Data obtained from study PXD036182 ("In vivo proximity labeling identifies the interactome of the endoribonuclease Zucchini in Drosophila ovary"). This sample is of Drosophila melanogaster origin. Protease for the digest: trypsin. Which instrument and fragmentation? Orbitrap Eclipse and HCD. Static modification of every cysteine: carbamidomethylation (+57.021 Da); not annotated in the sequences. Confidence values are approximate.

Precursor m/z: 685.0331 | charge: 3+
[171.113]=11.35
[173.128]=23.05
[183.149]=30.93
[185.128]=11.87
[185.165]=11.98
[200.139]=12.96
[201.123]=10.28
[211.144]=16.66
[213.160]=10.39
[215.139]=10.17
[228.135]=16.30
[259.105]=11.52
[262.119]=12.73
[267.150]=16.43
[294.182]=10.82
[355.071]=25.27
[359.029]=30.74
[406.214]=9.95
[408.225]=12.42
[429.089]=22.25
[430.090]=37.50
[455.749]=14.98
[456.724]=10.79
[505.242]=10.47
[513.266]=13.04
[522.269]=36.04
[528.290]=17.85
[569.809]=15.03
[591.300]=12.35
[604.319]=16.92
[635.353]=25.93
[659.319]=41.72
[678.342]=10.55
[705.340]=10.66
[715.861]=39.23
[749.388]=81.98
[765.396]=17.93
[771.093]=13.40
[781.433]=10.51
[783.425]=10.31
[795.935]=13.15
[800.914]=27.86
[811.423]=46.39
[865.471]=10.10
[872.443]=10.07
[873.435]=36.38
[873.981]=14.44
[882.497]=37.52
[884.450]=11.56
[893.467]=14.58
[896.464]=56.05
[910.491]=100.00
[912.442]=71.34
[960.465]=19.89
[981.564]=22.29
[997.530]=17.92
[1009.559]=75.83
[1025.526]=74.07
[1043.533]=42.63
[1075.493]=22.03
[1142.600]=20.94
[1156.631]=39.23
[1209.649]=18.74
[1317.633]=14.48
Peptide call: unassigned